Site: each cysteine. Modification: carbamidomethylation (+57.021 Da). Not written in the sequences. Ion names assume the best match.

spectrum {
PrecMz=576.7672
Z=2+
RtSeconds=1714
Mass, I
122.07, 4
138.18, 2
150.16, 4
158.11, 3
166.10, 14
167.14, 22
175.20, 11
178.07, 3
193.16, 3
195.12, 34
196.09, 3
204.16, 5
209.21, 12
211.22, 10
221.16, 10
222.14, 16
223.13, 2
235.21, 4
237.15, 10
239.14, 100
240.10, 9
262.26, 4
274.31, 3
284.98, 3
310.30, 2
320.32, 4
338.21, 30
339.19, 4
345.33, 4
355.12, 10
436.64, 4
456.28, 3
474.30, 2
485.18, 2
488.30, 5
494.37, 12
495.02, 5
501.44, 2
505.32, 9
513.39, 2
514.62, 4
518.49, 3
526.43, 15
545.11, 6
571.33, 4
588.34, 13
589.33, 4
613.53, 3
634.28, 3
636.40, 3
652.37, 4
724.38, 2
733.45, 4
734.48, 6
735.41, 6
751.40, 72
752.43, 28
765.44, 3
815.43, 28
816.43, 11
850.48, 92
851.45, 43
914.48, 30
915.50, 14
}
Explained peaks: 158.11 is y1-NH3, 175.20 is y1, 211.22 is a2, 221.16 is b2-H2O, 222.14 is b2-NH3, 239.14 is b2, 310.30 is a3, 320.32 is b3-H2O, 338.21 is b3, 345.33 is y3, 488.30 is y4-NH3, 501.44 is b4, 505.32 is y4, 526.43 is y8++, 652.37 is y5, 815.43 is y6, 816.43 is y6 iso1, 914.48 is y7, 915.50 is y7 iso1
Sequences that fit:
1. THVYM[+15.9949]CGLR [99%]
Modifications: oxidation on M5; Calculated mass: 1151.5216 Da; Error: -1.5 ppm; Intensity explained: 39%; Bonds covered: 7 of 8; Precursor neutral mass: 1151.520 Da; Residues the ladder does not order: G7-L8

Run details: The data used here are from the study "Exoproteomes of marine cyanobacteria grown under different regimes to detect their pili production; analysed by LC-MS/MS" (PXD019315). The origin of the sample is Synechococcus sp. Recorded for this sample: strain: WH7803; genotype: wild type; medium: ASW medium. The proteins underwent trypsin digestion. The peptide ions were fragmented by HCD; the mass spectrometer was Orbitrap Fusion. Fragment tolerance: 0.5 m/z.